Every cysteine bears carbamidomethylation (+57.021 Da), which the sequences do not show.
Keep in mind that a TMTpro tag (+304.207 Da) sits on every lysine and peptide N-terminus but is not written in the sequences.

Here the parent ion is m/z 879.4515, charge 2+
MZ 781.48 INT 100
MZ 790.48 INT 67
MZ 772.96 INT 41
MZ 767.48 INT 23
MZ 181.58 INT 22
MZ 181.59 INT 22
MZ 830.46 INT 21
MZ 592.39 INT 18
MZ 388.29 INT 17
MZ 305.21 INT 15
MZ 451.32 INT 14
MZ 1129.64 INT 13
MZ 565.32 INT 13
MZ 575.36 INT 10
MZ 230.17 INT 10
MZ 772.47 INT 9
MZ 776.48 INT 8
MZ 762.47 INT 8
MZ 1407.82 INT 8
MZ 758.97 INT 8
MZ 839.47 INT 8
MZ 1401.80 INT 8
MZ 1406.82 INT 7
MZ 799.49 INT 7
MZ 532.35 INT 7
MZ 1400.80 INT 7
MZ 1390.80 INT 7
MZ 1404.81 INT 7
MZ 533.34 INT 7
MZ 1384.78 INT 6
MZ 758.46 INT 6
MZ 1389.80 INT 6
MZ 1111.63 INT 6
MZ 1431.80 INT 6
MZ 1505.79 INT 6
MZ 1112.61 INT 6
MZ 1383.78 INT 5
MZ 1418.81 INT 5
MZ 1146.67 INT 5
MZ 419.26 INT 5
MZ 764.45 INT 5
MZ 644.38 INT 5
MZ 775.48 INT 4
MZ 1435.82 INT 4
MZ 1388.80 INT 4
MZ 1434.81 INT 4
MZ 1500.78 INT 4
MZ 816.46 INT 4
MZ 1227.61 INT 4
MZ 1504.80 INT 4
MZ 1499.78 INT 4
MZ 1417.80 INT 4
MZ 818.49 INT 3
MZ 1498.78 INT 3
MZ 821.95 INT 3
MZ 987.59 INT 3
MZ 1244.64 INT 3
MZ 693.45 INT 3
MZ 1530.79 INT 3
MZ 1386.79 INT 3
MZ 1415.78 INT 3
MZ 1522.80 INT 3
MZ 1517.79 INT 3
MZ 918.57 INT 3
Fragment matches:
y1 +K	451.32
y3 +LE	693.45
b1 +N	419.26
b2 +R	575.36
y4-H3PO4	762.47
y5-H3PO4	918.57
b3-H3PO4	644.38
prec-H3PO4(2+)	830.46
cleaved tag	305.21
ID: NRS[+79.9663]RS[+79.9663]LEK 90%
PTMs: phosphorylation on S3 and phosphorylation on S5
Elemental formula: C55[13C]14H124N18[15N]4O26P2
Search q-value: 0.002
Protein match: U4/U6.U5 small nuclear ribonucleoprotein, putative (PF3D7_0818000, C0H4V5)
Neutral mass: 1756.888 Da

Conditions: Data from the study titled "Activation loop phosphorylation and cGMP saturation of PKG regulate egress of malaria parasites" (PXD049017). The sample material stems from Plasmodium falciparum 3D7. Proteolysis was carried out with trypsin. Run on Orbitrap Eclipse, fragmented with HCD.